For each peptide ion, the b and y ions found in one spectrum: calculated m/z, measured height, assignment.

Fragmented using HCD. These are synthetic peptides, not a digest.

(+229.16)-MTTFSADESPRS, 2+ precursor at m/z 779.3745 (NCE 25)
    359.204 13 y3
    361.211 28 b1
    446.236 43 y4
    462.258 14 b2
    563.306 6 b3
    575.278 100 y5
    710.374 9 b4
    726.853 26 b11++
    797.406 7 b5
    848.374 8 y8
    868.444 6 b6
    983.471 77 b7
    1096.491 9 y10
    1112.513 27 b8
    1197.538 18 y11
    1199.545 14 b9

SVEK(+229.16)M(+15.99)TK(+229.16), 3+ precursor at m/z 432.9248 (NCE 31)
    187.108 62 b2
    312.683 3 y3++
    316.150 7 b3
    337.208 11 b4++
    376.276 57 y1
    410.725 1 b5++
    477.323 67 y2
    491.312 63 y4++
    555.833 100 y5++
    605.367 1 y6++
    624.359 28 y3
    673.408 12 b4

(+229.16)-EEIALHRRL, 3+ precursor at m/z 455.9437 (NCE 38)
    132.102 2 y1
    222.656 1 y3++
    288.203 8 y2
    291.185 7 y4++
    347.727 2 y5++
    359.213 23 b1
    383.246 18 y6++
    439.788 17 y7++
    461.763 1 b6++
    488.255 100 b2
    504.309 12 y8++
    539.814 13 b7++
    581.363 4 y4
    601.339 57 b3
    672.377 56 b4
    694.447 2 y5
    765.484 2 y6
    785.461 10 b5
    922.520 1 b6

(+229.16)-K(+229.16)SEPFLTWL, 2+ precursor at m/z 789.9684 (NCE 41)
    318.181 9 y2
    450.781 75 b4++
    524.316 100 b5++
    580.858 26 b6++
    587.428 19 b1
    631.381 5 b7++
    674.460 8 b2
    803.503 23 b3
    900.555 4 b4
    1047.624 14 b5
    1160.708 5 b6
    1261.756 1 b7

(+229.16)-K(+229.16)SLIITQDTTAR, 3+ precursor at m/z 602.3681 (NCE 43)
    175.119 49 y1
    246.156 10 y2
    294.218 13 b1++
    337.734 56 b2++
    347.204 8 y3
    394.276 100 b3++
    448.251 66 y4
    450.818 71 b4++
    507.360 32 b5++
    557.884 14 b6++
    563.278 11 y5
    587.428 7 b1
    621.913 3 b7++
    674.460 9 b2
    679.426 12 b8++
    691.337 8 y6
    787.544 10 b3
    792.385 20 y7
    815.993 1 b11++
    900.628 7 b4
    905.469 14 y8
    1013.712 2 b5
    1018.553 6 y9
    1131.637 2 y10
    1218.669 4 y11

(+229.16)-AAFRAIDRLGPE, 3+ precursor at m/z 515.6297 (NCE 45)
    148.060 2 y1
    245.113 62 y2
    301.207 49 b1
    302.135 15 y3
    338.211 19 b4++
    372.244 100 b2
    373.729 3 b5++
    430.271 6 b6++
    487.785 47 b7++
    519.313 19 b3
    571.320 25 y5
    587.322 2 y10++
    622.377 7 b9++
    622.841 3 y11++
    686.347 19 y6
    799.431 13 y7
    870.468 21 y8
    974.562 4 b7

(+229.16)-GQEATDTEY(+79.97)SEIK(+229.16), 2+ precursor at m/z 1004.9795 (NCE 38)
    287.192 23 b1
    376.276 100 y1
    415.250 32 b2
    489.360 41 y2
    544.293 53 b3
    615.330 32 b4
    618.402 13 y3
    705.434 21 y4
    716.378 16 b5
    831.405 65 b6
    932.452 9 b7
    948.464 12 y5
    1061.495 18 b8
    1077.507 3 y6
    1178.554 19 y7
    1293.581 7 y8
    1304.525 4 b9
    1394.629 7 y9
    1465.666 6 y10
    1520.599 9 b11
    1633.683 5 b12

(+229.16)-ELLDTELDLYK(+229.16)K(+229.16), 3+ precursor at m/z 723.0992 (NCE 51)
    359.213 100 b1
    376.276 31 y1
    448.802 2 y3++
    472.297 47 b2
    505.344 2 y4++
    585.381 20 b3
    700.408 49 b4
    733.534 4 y2
    801.456 9 b5
    896.597 4 y3
    930.498 9 b6
    1009.681 2 y4
    1158.609 8 b8